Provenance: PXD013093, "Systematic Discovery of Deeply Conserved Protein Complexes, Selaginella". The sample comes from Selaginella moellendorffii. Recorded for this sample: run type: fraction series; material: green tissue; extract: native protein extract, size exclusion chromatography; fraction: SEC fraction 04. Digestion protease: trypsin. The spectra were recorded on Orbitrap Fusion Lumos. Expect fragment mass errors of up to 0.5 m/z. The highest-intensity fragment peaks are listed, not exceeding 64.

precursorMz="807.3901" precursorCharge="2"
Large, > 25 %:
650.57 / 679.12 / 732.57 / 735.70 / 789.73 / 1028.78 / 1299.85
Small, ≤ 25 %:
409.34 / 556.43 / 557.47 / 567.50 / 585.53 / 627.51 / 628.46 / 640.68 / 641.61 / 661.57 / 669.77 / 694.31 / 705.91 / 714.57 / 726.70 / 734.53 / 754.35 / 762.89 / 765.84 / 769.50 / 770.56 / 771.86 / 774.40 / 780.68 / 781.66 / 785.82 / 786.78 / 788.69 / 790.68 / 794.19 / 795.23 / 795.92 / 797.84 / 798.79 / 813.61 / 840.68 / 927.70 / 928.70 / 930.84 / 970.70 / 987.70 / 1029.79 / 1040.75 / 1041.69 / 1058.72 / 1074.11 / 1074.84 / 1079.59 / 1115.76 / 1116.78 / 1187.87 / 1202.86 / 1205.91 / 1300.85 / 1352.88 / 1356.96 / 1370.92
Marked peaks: 409.34 (y3), 556.43 (y4), 557.47 (y4 M+1), 627.51 (y5), 628.46 (y5 M+1), 650.57 (y11++), 679.12 (y12++), 735.70 (y13++), 798.79 (precursor-H2O++), 813.61 (y6), 927.70 (y7), 928.70 (y7 M+1), 970.70 (b10-NH3), 987.70 (b10), 1028.78 (y8), 1029.79 (y8 M+1), 1040.75 (b11-H2O), 1058.72 (b11), 1115.76 (y9), 1116.78 (y9 M+1), 1187.87 (b12-H2O), 1202.86 (y10), 1205.91 (b12), 1299.85 (y11), 1300.85 (y11 M+1), 1352.88 (b13), 1356.96 (y12)
Sequence: GSLGPSSTNWAFFSR [very high]
Modifications: none | Formula: C73H104N20O22 | Precursor error: +1.4 ppm | Share of listed intensity explained: 58% | Measured neutral mass: 1612.766 Da